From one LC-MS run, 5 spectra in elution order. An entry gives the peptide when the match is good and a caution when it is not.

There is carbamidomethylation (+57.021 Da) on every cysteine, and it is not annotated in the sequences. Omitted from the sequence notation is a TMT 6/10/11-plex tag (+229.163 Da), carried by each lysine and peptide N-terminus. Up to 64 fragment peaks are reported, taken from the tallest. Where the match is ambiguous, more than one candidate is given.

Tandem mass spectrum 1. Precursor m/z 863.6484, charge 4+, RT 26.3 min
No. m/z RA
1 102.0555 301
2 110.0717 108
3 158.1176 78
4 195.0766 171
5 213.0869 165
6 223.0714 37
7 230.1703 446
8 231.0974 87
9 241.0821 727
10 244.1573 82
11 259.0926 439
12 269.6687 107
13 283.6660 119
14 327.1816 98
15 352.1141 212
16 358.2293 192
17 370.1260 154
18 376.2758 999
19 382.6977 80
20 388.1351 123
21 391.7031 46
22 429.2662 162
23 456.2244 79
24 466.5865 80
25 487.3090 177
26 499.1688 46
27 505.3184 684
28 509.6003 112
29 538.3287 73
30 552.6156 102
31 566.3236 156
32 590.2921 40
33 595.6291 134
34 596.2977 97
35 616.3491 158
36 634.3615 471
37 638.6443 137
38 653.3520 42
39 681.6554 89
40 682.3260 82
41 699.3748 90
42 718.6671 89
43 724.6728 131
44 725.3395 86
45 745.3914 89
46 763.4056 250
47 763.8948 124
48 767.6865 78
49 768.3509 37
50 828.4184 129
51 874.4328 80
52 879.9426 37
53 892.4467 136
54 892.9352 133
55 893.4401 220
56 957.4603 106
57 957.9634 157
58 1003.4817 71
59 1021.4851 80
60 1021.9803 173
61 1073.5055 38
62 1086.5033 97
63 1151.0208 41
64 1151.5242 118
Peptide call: QAHSEEEKEEEEEEEEEEEEEK isolated at M+1
Confidence: very strong, 99%
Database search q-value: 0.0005
Protein's organism: Mus musculus
Assignments: imm E (102.0555) | imm H (110.0717) | cleaved tag (230.1703) | internal-EE-CO (231.0974) | internal-EE-H2O (241.0821) | y2-H2O++ (244.1573) | internal-EE (259.0926) | b3++ (283.6660) | b4++ (327.1816) | b1 (358.2293) | internal-EEE-H2O (370.1260) | y1 (376.2758) | b5-H2O++ (382.6977) | internal-EEE (388.1351) | b5++ (391.7031) | b2 (429.2662) | b6++ (456.2244) | b8+++ (466.5865) | y2-H2O (487.3090) | y2 (505.3184) | b9+++ (509.6003) | a3 (538.3287) | b10+++ (552.6156) | b3 (566.3236) | b11+++ (595.6291) | y3-H2O (616.3491) | y3 (634.3615) | b12+++ (638.6443) | b4 (653.3520) | b13+++ (681.6554) | b8++ (699.3748) | b14+++ (724.6728) | y4-H2O (745.3914) | y4 (763.4056) | b9++ (763.8948) | b15+++ (767.6865) | b10++ (828.4184) | y5-H2O (874.4328) | y5 (892.4467) | b11++ (892.9352) | b6-H2O (893.4401) | b12++ (957.4603) | b12++ 13C (957.9634) | y6-H2O (1003.4817) | y6 (1021.4851) | b13++ (1021.9803) | b14++ (1086.5033) | b15++ (1151.0208) | b15++ 13C (1151.5242)

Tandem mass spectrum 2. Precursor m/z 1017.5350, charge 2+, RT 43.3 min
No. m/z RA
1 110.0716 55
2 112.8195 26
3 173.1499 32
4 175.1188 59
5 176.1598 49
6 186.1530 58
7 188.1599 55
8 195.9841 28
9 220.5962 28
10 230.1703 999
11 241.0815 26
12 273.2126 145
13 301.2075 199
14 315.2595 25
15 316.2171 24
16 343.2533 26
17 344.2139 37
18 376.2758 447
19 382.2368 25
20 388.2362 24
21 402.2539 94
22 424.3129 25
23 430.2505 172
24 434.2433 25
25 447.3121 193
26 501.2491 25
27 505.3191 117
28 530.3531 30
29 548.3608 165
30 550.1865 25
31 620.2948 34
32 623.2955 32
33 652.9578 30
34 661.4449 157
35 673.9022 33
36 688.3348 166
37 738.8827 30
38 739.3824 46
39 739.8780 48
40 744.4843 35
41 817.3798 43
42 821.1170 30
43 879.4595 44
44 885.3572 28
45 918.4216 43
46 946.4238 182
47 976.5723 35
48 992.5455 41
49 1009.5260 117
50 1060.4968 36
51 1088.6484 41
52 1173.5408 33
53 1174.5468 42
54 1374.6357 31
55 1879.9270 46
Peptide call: no reliable match

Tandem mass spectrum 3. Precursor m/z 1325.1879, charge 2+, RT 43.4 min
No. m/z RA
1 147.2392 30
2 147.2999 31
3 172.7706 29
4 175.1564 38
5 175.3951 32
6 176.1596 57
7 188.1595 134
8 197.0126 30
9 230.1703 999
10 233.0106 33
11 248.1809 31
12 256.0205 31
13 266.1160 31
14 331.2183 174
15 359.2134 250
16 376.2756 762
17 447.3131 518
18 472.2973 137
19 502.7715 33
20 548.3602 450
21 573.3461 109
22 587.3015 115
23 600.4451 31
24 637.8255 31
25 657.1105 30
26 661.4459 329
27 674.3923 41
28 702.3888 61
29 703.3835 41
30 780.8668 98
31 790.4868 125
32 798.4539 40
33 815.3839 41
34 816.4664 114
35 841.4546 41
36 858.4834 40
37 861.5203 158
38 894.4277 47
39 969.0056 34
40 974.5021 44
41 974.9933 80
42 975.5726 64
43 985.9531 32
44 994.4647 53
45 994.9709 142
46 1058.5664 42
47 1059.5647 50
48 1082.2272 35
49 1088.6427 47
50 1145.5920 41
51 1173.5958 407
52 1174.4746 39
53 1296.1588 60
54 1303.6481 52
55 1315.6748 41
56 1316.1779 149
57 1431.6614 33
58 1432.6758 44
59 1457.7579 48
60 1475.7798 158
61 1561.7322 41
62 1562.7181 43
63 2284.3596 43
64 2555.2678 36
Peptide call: ELTERAEDEEEINAELTAK isolated at M+1
Confidence: very strong, 99%
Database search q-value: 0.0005
Protein's organism: Mus musculus
Assignments: cleaved tag (230.1703) | a1 (331.2183) | b1 (359.2134) | y1 (376.2756) | y2 (447.3131) | b2 (472.2973) | y3 (548.3602) | b3 (573.3461) | y4 (661.4459) | a4 (674.3923) | b4 (702.3888) | b11++ (780.8668) | y5 (790.4868) | b5-NH3 (841.4546) | b5 (858.4834) | y6 (861.5203) | b13++ (894.4277) | y7 (975.5726) | b15-NH3++ (985.9531) | b15++ (994.4647) | b15++ 13C (994.9709) | b7 (1058.5664) | b7 13C (1059.5647) | y8 (1088.6427) | y18++ (1145.5920) | b8 (1173.5958) | precursor-H2O++ (1315.6748) | precursor-NH3++ (1316.1779) | y11-H2O (1457.7579) | y11 (1475.7798)

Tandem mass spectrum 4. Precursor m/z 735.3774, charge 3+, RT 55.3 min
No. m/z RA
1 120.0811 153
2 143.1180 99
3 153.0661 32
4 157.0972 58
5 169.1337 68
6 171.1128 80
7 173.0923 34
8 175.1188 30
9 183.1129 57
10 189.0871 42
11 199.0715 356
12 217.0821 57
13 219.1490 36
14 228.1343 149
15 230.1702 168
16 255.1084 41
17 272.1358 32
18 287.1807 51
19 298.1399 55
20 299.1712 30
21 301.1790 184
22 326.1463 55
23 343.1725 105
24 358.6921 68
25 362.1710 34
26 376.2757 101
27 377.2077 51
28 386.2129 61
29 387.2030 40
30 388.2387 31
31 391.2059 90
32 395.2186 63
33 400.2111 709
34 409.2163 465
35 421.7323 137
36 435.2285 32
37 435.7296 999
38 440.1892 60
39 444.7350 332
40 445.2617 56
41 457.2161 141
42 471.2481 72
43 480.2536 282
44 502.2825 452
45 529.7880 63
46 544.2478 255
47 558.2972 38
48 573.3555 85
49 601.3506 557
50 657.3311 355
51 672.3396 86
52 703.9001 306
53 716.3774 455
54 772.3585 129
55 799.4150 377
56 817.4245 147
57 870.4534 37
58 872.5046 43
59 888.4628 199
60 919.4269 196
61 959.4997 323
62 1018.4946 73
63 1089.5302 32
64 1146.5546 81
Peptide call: GTGGVDTAAVGAVFDISNAD[Dehydrated]R
Confidence: strong, 90%
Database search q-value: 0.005
Protein's organism: Mus musculus
Assignments: imm F (120.0811) | internal-AV-CO (143.1180) | internal-GV (157.0972) | internal-AV (171.1128) | internal-TA (173.0923) | y1 (175.1188) | internal-DT-CO (189.0871) | internal-DT-H2O (199.0715) | internal-DT (217.0821) | internal-AVG (228.1343) | cleaved tag (230.1702) | y2-NH3 (255.1084) | y2 (272.1358) | internal-AAVG (299.1712) | y3-NH3 (326.1463) | y3 (343.1725) | internal-VFD (362.1710) | b2 (388.2387) | y4-NH3 (440.1892) | b3 (445.2617) | y4 (457.2161) | b4 (502.2825) | y5 (544.2478) | a5 (573.3555) | b5 (601.3506) | y6 (657.3311) | b6 (716.3774) | y7 (772.3585) | b7-H2O (799.4150) | b7 (817.4245) | b8-H2O (870.4534) | b8 (888.4628) | y8 (919.4269) | b9 (959.4997) | y9 (1018.4946) | y10 (1089.5302) | y11 (1146.5546)

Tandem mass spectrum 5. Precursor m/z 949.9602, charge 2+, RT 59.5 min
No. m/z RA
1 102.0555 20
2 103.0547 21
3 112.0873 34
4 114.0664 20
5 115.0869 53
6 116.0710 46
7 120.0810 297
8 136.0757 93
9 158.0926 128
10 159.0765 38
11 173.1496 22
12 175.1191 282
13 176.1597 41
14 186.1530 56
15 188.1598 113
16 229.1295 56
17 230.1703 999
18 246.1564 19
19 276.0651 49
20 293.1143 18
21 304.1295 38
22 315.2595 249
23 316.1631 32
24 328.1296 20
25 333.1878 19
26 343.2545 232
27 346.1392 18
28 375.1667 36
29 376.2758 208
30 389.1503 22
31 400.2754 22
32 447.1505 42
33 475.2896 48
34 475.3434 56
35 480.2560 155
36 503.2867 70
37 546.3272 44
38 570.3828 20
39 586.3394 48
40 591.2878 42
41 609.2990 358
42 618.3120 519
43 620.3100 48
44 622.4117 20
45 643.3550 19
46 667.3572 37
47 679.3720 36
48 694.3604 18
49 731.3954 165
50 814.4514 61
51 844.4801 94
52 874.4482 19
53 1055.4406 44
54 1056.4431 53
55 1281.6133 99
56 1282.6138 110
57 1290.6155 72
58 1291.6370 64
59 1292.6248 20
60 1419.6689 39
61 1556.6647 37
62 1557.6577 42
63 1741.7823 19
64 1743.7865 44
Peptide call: ICDLLSD[Dehydrated]FDEFSAR
Confidence: weak, 40%
Also possible: ICDLLSDFD[Dehydrated]EFSAR (very weak, 35%); ICDLLS[Dehydrated]DFDEFSAR (very weak, 15%)
Positional isomers that this scan does not fully resolve.
Protein's organism: Mus musculus
Assignments under the best match: imm E (102.0555) | imm R-NH3 (112.0873) | imm F (120.0810) | y1-NH3 (158.0926) | internal-SA (159.0765) | y1 (175.1191) | y2-NH3 (229.1295) | cleaved tag (230.1703) | y2 (246.1564) | internal-CD (276.0651) | a1 (315.2595) | y3-NH3 (316.1631) | y3 (333.1878) | b1 (343.2545) | internal-CDL (389.1503) | internal-SD[Dehydrated]FD (447.1505) | a2 (475.2896) | y4 (480.2560) | b2 (503.2867) | y5-H2O (591.2878) | y5 (609.2990) | b3 (618.3120) | b4 (731.3954) | b5 (844.4801) | y9 (1055.4406) | y9 13C (1056.4431) | y11 (1281.6133) | y11 13C (1282.6138) | b9 (1290.6155) | b10 (1419.6689) | y13 (1556.6647) | y13 13C (1557.6577)

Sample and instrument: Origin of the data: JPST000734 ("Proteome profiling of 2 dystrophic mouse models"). This sample is of Mus musculus origin. Recorded for this sample: strain: C57BL/6 background; material: tibialis anterior muscle; health: mixed: healthy and Duchenne muscular dystrophy models; time: 80 weeks of age; multiplexed genotypes: wild type, mdx, mdx52 (3 mice each); fraction: IEF fraction 17. Protein cleavage by trypsin. Spectra were acquired by HCD fragmentation; the instrument was Q Exactive.